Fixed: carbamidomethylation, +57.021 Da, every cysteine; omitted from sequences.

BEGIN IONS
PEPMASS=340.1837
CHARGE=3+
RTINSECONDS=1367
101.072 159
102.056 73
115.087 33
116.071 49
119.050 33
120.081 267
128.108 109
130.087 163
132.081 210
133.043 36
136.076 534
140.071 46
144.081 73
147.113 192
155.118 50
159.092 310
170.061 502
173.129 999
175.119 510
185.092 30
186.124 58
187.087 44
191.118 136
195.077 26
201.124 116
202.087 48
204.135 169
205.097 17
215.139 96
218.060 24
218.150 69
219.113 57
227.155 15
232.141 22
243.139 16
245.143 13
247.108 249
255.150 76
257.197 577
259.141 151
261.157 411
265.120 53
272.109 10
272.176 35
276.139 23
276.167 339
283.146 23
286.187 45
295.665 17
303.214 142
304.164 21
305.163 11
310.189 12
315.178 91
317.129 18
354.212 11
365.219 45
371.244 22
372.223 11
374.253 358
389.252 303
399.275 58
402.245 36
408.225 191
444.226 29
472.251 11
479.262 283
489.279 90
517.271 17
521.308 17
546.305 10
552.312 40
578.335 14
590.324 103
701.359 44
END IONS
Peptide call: WIETDAKR
Match confidence: 99%
Next best: none
Matched intensity: 19%; Bonds covered: 5 of 7; Observed mass: 1017.529 Da; Residues the ladder does not order: W1-E3
Labelled peaks:
175.119 y1
374.253 y3
159.092 Imm-W
303.214 y2
590.324 y5
489.279 y4
102.056 Imm-E
286.187 y2-NH3
701.359 y6-H2O
272.176 a2
295.665 y5²⁺
245.143 y4²⁺
472.251 y4-NH3
Another precursor seems to contribute: TVAFGGK, 2+, precursor 340.19. Ions: y1 147.113, b2 201.124, y2 204.135, y3 261.157, y4 408.225, y5 479.262, y6 578.335

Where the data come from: Experimental condition: material: cell pellet. Proteolysis was carried out with trypsin. The peptides were measured on Q Exactive.